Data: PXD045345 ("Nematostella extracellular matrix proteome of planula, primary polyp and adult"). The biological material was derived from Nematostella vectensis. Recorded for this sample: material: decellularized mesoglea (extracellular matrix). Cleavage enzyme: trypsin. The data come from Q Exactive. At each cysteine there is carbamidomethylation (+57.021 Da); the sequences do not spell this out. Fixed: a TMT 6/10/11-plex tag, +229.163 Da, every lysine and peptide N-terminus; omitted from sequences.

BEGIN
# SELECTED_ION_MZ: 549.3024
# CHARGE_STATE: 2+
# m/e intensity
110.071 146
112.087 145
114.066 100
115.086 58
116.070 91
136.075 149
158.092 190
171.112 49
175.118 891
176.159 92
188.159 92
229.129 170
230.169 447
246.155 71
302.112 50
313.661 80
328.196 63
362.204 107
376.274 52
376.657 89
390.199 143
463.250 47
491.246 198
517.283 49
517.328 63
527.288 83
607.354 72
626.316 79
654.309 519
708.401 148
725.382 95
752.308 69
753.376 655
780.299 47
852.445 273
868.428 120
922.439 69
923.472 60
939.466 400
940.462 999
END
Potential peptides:
#1 CTYVVAR	secure, 99%
Mods: only the fixed ones; Chemical formula: C45[13C]4H81N12[15N]O13S; Error: +0.0 ppm; Intensity explained: 62%; Cleavages seen: 6 of 6; Taxon: Nematostella vectensis; Precursor neutral mass: 1096.590 Da; Residues the ladder does not order: none
Fragment annotation: 112.087: imm(R-17), 136.075: imm(Y), 158.092: y1-17, 171.112: VA internal, 175.118: y1, 229.129: y2-17, 230.169: intact tag, 246.155: y2, 328.196: y3-17, 362.204: a1, 390.199: b1, 463.250: a2, 491.246: b2, 607.354: y5, 626.316: a3, 654.309: b3, 708.401: y6, 725.382: a4, 753.376: b4, 852.445: b5